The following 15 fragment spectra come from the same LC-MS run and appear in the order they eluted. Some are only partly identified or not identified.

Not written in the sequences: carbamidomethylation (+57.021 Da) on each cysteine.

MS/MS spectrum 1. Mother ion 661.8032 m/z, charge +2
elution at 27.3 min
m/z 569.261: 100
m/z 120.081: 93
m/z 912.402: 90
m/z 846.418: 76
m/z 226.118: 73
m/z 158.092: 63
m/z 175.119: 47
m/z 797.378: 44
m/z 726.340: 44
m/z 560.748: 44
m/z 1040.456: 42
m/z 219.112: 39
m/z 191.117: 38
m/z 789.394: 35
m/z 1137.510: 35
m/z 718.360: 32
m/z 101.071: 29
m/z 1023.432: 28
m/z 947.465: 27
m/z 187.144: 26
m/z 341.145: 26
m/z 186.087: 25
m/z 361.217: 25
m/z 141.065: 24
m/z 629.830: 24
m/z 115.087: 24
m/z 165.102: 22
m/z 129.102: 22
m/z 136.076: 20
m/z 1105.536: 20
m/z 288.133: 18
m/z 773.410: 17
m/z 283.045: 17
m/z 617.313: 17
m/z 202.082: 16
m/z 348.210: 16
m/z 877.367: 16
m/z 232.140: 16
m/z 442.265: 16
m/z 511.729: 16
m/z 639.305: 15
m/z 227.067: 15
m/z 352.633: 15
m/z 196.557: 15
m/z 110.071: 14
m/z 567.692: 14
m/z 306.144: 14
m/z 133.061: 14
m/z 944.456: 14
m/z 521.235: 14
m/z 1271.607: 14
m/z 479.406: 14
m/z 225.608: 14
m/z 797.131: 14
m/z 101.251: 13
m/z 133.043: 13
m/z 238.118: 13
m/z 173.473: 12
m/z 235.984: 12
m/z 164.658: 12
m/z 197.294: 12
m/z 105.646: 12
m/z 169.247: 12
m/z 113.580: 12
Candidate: NAPQDASYDSVR (confidence 99%)
Peak labels: 175.119 -> y1 | 361.217 -> y3 | 639.305 -> y5 | 726.340 -> y6 | 797.378 -> y7 | 912.402 -> y8 | 1040.456 -> y9 | 1137.510 -> y10 | 569.261 -> y10^2+ | 186.087 -> b2 | 1023.432 -> y9-NH3 | 511.729 -> y9-H2O^2+ | 560.748 -> y10-NH3^2+ | 158.092 -> a2 | 341.145 -> internal PQD | 101.071 -> imm(Q) | 136.076 -> imm(Y)
Looks chimeric with: FASATGATTFHGR/2 at m/z 662.32, with 219.112 -> b2 | 232.140 -> y2 | 306.144 -> b3 | 617.313 -> y5 | 718.360 -> y6 | 789.394 -> y7 | 846.418 -> y8 | 947.465 -> y9 | 1105.536 -> y11

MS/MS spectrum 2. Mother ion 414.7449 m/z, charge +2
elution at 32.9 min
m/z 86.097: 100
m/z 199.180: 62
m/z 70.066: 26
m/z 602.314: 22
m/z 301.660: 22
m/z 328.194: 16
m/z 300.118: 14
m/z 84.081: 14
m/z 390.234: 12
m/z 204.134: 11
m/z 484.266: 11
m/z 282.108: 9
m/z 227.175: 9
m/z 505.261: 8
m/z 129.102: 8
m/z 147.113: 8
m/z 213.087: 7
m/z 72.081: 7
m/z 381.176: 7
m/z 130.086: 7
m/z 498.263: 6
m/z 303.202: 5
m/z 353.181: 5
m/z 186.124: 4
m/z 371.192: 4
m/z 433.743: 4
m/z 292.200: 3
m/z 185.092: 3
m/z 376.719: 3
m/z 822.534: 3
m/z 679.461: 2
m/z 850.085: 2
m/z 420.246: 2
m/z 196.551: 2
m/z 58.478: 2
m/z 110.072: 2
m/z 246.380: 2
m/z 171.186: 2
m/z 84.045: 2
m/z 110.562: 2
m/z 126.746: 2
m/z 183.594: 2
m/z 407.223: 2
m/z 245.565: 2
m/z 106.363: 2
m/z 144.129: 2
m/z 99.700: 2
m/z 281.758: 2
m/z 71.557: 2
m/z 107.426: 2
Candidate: LIPDSVGK (confidence 99%)
Peak labels: 147.113 -> y1 | 204.134 -> y2 | 303.202 -> y3 | 390.234 -> y4 | 505.261 -> y5 | 602.314 -> y6 | 301.660 -> y6^2+ | 227.175 -> b2 | 129.102 -> y1-H2O | 130.086 -> y1-NH3 | 186.124 -> y2-H2O | 199.180 -> a2 | 185.092 -> internal PD-CO | 213.087 -> internal PD | 282.108 -> internal PDS-H2O | 300.118 -> internal PDS | 70.066 -> imm(P) | 72.081 -> imm(V) | 84.081 -> imm(K-NH3) | 86.097 -> imm(L/I)

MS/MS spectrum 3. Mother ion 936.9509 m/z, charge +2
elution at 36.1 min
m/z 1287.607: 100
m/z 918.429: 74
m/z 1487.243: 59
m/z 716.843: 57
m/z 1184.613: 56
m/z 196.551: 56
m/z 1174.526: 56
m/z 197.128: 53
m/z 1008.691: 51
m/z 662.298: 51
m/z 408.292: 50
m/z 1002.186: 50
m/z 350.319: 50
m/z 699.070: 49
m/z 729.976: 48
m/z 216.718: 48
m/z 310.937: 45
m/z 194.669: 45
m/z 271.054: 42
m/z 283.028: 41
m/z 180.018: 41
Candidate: QLDQTLQQQQEAEGEK (confidence 90%)
Peak labels: 662.298 -> y6 | 918.429 -> y8 | 1174.526 -> y10 | 1287.607 -> y11

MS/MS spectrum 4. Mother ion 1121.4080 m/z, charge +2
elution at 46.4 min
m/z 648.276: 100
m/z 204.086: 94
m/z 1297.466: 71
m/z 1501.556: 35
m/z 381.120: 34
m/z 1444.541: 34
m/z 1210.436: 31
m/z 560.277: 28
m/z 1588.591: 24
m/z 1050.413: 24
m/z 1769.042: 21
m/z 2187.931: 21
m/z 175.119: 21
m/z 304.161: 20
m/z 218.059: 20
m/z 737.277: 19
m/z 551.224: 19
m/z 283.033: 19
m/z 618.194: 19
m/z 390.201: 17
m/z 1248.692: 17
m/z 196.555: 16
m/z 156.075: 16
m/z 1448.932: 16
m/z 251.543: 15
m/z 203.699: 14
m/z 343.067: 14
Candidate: CGYGTDSGFSCQCNPSCER (confidence 99%)
Peak labels: 175.119 -> y1 | 304.161 -> y2 | 551.224 -> y4 | 648.276 -> y5 | 1050.413 -> y8 | 1210.436 -> y9 | 1297.466 -> y10 | 1444.541 -> y11 | 1501.556 -> y12 | 1588.591 -> y13 | 218.059 -> b2 | 381.120 -> b3

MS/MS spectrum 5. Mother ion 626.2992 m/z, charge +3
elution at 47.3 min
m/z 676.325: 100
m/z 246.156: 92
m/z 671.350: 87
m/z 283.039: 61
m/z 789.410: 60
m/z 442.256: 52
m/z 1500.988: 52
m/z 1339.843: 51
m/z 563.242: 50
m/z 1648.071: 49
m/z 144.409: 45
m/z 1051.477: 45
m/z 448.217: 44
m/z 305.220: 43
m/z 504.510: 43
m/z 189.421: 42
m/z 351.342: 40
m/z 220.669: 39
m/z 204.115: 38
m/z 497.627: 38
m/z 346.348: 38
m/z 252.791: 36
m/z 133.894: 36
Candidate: AGRTEGVCEQLIDSDAR (confidence 90%)
Peak labels: 246.156 -> y2 | 448.217 -> y4 | 563.242 -> y5 | 676.325 -> y6 | 789.410 -> y7 | 671.350 -> b7

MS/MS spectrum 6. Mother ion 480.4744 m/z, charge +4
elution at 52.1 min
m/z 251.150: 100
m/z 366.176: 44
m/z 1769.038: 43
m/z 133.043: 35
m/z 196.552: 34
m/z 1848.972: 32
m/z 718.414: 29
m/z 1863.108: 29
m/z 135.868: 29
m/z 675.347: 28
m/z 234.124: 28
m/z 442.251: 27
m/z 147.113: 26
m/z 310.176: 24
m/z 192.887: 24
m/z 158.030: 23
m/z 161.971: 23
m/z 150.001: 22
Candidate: LHYQDCGEQLDHIYK (confidence 90%)
Peak labels: 147.113 -> y1 | 310.176 -> y2 | 675.347 -> y5 | 251.150 -> b2 | 366.176 -> internal LDH | 133.043 -> imm(C(cam))

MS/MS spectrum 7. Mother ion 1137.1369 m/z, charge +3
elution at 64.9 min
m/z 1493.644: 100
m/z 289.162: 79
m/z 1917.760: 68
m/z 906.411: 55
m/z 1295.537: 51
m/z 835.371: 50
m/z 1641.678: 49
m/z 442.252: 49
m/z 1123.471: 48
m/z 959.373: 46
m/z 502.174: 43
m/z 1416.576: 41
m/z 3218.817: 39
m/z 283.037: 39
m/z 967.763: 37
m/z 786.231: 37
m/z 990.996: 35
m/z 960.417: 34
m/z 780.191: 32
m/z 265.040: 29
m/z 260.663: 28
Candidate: AEDAHIDAHYYEQDEEPTGTCAACITGDNR (confidence 60%)
Peak labels: 289.162 -> y2 | 835.371 -> y7 | 906.411 -> y8 | 1295.537 -> y12 | 1493.644 -> y14 | 960.417 -> b9 | 1123.471 -> b10 | 502.174 -> internal EQDE

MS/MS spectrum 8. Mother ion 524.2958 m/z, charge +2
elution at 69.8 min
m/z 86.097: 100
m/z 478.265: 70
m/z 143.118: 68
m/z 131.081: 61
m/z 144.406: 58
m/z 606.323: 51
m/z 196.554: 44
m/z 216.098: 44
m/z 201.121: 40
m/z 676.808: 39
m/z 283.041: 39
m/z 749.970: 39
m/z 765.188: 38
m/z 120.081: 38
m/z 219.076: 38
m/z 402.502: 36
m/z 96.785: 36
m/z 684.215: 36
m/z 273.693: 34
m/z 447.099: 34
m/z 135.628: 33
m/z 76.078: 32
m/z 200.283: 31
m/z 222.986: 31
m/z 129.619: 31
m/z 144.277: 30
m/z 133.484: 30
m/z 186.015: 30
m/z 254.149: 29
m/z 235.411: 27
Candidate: SAGIIGAPFSK (confidence 90%)
Peak labels: 478.265 -> y4 | 606.323 -> y6 | 216.098 -> b3 | 131.081 -> a2 | 86.097 -> imm(L/I) | 120.081 -> imm(F)

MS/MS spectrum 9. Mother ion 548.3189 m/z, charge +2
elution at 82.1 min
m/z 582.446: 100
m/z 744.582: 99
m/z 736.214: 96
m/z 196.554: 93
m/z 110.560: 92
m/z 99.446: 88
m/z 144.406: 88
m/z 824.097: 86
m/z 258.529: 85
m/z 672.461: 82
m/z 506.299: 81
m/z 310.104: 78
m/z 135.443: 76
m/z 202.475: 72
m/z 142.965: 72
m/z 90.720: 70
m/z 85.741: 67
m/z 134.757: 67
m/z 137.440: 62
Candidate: HKPVQPVYK (confidence 60%)
Peak labels: 506.299 -> y4

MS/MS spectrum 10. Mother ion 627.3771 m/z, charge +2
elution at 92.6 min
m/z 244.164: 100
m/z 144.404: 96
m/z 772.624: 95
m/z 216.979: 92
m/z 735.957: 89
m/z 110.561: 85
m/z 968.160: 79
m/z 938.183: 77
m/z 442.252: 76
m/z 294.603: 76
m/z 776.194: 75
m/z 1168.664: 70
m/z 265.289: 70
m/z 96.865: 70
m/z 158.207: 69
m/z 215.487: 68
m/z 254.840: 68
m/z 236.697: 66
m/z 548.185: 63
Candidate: ATVEINGLVIPK (confidence 60%)
Peak labels: 244.164 -> y2

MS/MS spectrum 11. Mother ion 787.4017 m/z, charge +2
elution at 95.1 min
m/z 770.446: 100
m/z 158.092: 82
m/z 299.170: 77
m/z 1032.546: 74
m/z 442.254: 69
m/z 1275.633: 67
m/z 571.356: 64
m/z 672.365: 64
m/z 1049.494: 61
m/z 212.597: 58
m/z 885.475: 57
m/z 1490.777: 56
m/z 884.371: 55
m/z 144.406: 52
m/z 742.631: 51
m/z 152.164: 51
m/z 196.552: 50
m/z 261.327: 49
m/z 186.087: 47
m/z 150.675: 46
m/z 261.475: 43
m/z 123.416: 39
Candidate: NALGADFDQAPSLVR (confidence 90%)
Peak labels: 571.356 -> y5 | 770.446 -> y7 | 885.475 -> y8 | 1032.546 -> y9 | 1275.633 -> y12 | 186.087 -> b2 | 299.170 -> b3 | 158.092 -> a2

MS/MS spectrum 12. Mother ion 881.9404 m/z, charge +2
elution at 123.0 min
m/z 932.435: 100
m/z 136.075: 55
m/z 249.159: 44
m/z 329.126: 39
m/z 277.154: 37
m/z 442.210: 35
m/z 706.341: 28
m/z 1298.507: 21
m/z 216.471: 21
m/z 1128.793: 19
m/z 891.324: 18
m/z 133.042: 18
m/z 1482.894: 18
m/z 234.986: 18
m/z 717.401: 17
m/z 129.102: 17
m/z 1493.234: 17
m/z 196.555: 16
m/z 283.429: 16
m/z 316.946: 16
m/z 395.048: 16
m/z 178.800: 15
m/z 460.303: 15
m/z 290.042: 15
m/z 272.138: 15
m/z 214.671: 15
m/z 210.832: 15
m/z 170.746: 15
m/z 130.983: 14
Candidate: YILPACIPEPDFAEK (confidence 60%)
Peak labels: 706.341 -> y6 | 932.435 -> y8 | 277.154 -> b2 | 129.102 -> y1-H2O | 249.159 -> a2 | 329.126 -> internal PAC | 442.210 -> internal LPAC | 133.042 -> imm(C(cam)) | 136.075 -> imm(Y)

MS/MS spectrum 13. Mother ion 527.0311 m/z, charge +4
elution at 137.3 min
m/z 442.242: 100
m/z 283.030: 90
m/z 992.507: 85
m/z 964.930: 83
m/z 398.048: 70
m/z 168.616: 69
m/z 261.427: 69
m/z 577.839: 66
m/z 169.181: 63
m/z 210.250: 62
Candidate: KPQNVPDVNKKFSDFVDK (confidence 60%)
Peak labels: 992.507 -> b9

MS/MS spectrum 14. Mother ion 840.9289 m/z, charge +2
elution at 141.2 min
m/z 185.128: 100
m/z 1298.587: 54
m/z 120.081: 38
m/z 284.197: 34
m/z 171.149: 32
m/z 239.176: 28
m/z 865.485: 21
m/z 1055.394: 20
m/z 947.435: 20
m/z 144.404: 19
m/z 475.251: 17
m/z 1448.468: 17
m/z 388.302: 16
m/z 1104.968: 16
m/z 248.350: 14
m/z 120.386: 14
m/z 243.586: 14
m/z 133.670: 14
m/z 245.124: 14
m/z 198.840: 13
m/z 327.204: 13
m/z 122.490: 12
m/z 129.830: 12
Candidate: IAVVGFFDDLEGEAAK (confidence 90%)
Peak labels: 475.251 -> y5 | 947.435 -> y9 | 1298.587 -> y12 | 185.128 -> b2 | 284.197 -> b3 | 327.204 -> internal AVVG | 120.081 -> imm(F)

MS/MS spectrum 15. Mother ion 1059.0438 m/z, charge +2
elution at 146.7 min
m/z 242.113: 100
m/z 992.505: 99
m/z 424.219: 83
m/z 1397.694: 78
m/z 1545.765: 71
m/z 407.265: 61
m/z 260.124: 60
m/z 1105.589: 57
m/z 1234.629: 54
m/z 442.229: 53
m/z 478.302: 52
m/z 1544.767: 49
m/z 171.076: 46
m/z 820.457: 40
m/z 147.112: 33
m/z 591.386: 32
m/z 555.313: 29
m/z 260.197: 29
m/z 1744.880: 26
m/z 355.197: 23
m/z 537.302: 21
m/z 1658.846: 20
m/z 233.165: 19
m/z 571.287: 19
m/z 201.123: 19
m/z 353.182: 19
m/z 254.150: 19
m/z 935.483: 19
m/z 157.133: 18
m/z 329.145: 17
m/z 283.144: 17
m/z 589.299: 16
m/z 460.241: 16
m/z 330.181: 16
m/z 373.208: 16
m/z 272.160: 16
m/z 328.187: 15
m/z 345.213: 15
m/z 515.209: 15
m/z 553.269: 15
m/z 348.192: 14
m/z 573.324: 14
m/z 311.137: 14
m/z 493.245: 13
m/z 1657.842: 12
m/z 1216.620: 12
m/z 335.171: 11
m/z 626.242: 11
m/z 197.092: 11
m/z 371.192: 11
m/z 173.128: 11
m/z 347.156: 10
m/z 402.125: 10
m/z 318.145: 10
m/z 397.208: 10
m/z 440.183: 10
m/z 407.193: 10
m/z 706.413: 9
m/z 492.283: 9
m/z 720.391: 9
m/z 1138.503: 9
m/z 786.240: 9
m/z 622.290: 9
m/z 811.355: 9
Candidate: STAISLFYELGDNDLAFIK (confidence 99%)
Peak labels: 147.112 -> y1 | 260.197 -> y2 | 407.265 -> y3 | 478.302 -> y4 | 591.386 -> y5 | 706.413 -> y6 | 820.457 -> y7 | 935.483 -> y8 | 992.505 -> y9 | 1105.589 -> y10 | 1234.629 -> y11 | 1397.694 -> y12 | 1544.767 -> y13 | 1657.842 -> y14 | 1744.880 -> y15 | 260.124 -> b3 | 373.208 -> b4 | 460.241 -> b5 | 573.324 -> b6 | 720.391 -> b7 | 1216.620 -> y11-H2O | 171.076 -> b2-H2O | 242.113 -> b3-H2O | 355.197 -> b4-H2O | 442.229 -> b5-H2O | 555.313 -> b6-H2O | 345.213 -> a4 | 173.128 -> internal IS-CO | 201.123 -> internal IS | 254.150 -> internal AIS-H2O | 272.160 -> internal AIS | 283.144 -> internal FY-CO | 311.137 -> internal FY | 330.181 -> internal SLF-H2O | 348.192 -> internal SLF | 402.125 -> internal GDND | 440.183 -> internal FYE | 553.269 -> internal LFYE | 1545.765 -> y13 13C | 1658.846 -> y14 13C

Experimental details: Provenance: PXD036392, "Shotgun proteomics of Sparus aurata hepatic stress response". This sample is of Sparus aurata origin. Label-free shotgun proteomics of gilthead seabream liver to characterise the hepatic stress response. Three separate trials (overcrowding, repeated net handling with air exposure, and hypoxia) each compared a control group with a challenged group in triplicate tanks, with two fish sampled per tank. Sample conditions: material: liver; trial: net handling; time: 45 days. Digested with trypsin. Instrument = Q Exactive.